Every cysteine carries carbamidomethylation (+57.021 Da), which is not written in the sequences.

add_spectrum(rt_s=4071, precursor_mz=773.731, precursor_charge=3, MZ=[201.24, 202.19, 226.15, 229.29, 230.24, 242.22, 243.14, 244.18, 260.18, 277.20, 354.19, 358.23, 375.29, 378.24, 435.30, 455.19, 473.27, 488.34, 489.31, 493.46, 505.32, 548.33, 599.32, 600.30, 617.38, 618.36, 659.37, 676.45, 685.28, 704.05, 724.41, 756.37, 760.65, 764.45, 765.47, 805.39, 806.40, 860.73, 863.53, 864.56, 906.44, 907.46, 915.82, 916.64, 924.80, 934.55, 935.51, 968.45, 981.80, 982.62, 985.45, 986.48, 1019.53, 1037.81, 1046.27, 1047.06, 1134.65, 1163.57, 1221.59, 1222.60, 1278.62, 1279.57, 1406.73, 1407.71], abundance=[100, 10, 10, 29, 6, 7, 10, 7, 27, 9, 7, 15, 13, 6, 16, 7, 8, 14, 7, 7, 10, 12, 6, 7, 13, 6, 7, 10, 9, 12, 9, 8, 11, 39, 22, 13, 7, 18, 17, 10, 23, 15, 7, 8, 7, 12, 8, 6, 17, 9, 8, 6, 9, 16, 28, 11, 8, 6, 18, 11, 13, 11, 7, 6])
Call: DIENQTVLKDNDAVFEIDIK (confident, 99%)
Theoretical neutral mass: 2318.1642 Da
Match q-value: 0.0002
Order not shown by the fragments: D1-I2, T6-V7, N11-D12, I19-K20
Annotation: 260.18 y2, 375.29 y3, 488.34 y4, 617.38 y5, 764.45 y6, 863.53 y7, 934.55 y8, 1163.57 y10, 1278.62 y11, 1406.73 y12, 704.05 y12++, 760.65 y13++, 860.73 y15++, 924.80 y16++, 981.80 y17++, 1046.27 y18++, 229.29 b2, 358.23 b3, 600.30 b5, 242.22 y2-H2O, 243.14 y2-NH3, 599.32 y5-H2O, 455.19 b4-NH3, 201.24 a2, 618.36 y5 isotope, 765.47 y6 isotope, 864.56 y7 isotope, 935.51 y8 isotope, 1279.57 y11 isotope, 1407.71 y12 isotope

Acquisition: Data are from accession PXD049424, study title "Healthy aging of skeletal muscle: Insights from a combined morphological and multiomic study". Sample from Homo sapiens. Protein digestion was performed with trypsin. Which instrument and fragmentation? Orbitrap Fusion Lumos and HCD. Fragment m/z values are accurate only to about 0.5.